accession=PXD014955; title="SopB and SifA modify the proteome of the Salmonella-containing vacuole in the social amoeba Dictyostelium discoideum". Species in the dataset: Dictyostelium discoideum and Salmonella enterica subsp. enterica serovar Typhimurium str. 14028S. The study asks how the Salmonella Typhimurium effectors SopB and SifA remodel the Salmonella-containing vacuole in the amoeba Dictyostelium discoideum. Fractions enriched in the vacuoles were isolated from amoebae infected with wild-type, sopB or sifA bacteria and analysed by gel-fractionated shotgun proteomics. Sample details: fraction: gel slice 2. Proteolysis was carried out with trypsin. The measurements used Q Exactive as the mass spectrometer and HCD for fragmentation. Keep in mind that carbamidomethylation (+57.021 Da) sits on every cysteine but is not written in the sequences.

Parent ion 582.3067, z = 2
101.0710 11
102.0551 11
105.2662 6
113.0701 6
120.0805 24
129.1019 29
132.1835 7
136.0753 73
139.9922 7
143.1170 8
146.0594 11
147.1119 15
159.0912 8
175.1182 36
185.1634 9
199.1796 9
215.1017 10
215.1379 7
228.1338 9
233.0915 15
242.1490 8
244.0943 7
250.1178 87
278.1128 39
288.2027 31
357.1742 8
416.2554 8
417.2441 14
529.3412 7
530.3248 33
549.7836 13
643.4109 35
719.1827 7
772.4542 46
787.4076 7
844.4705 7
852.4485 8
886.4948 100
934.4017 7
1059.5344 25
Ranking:
- NYNELIQ[Deamidated]LR - high
Modified residues: deamidation on Q7 | Theoretical neutral mass: 1162.5982 Da | Mass error: +0.5 ppm | Intensity explained: 63% | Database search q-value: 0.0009 | Source protein: Vacuolar proton translocating ATPase 100 kDa subunit (vatM, Q54E04) | Residues: 127-135 | Measured neutral mass: 1162.599 Da
Fragment annotation:
102.0551 → immonium E
136.0753 → immonium Y
175.1182 → y1
250.1178 → a2
278.1128 → b2
288.2027 → y2
357.1742 → internal NEL
417.2441 → y3
530.3248 → y4
643.4109 → y5
772.4542 → y6
886.4948 → y7